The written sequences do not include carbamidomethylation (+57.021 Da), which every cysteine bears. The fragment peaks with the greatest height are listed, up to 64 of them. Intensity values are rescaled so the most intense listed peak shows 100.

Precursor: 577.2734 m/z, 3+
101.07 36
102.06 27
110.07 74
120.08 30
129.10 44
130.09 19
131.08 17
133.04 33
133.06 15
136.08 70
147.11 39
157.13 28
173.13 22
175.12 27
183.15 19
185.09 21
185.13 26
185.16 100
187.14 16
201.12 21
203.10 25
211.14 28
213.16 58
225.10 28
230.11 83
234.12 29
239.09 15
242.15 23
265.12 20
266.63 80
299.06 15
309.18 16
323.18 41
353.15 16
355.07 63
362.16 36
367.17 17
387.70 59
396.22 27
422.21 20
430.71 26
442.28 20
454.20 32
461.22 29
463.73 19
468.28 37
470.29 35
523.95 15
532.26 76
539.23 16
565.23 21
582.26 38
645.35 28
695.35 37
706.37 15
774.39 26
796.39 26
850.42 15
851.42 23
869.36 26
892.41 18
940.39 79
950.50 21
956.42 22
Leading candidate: HSHVALECTLQSHPN, probability 99%
PTMs: only the fixed ones
Calculated monoisotopic mass: 1728.8002 Da
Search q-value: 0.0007
Precursor neutral mass: 1728.798 Da
Termini: one end was not made by the enzyme
Identified fragments:
101.07: imm. Q
102.06: imm. E
110.07: imm. H
133.04: imm. C(cam)
133.06: y1
225.10: b2
230.11: y2
266.63: b5²⁺
323.18: b6²⁺
353.15: internal QSH
362.16: b3
367.17: y3
387.70: b7²⁺
454.20: y4
461.22: b4
532.26: b5
565.23: y5-NH3
582.26: y5
645.35: b6
695.35: y6
774.39: b7
796.39: y7
956.42: y8

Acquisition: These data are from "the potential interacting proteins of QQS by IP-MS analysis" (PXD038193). Taxonomy: Arabidopsis thaliana. The sample: material: anthers; time: flower stage 12-15; genotype: QQS overexpression (35S:QQS-Flag); extract: anti-FLAG immunoprecipitation. Peptides were generated by digestion with trypsin. The instrument in this experiment was LTQ; ions were fragmented by HCD.